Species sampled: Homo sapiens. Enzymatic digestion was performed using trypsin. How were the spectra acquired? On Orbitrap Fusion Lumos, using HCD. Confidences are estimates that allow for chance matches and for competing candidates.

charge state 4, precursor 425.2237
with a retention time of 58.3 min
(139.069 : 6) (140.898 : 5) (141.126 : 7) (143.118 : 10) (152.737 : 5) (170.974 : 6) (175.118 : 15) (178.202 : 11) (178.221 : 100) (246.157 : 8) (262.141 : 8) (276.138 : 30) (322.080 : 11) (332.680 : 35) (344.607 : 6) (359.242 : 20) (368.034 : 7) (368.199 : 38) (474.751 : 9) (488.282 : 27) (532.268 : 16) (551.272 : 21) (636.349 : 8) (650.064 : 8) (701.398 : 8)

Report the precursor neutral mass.
The value is 1696.866 Da, the product of (m/z − 1.00728) and 4.

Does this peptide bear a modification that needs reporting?
No modification to report.

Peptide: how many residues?
Its length is 15 residues.

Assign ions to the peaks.
y1+ at 175.12; y2+ at 246.16; y3+ at 359.24; y4+ at 488.28; b5+ at 551.27; b5++ at 276.14; b6++ at 332.68; b7++ at 368.20; b9++ at 474.75; b10++ at 532.27

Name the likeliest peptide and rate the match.
#1 RGEAHLAVNDFELAR (prob. 0.99)

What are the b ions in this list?
b5, b6, b7, b9 and b10.

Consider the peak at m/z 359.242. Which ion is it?
m/z 359.242 represents y3+, namely the last 3 residues (LAR), charge 1+.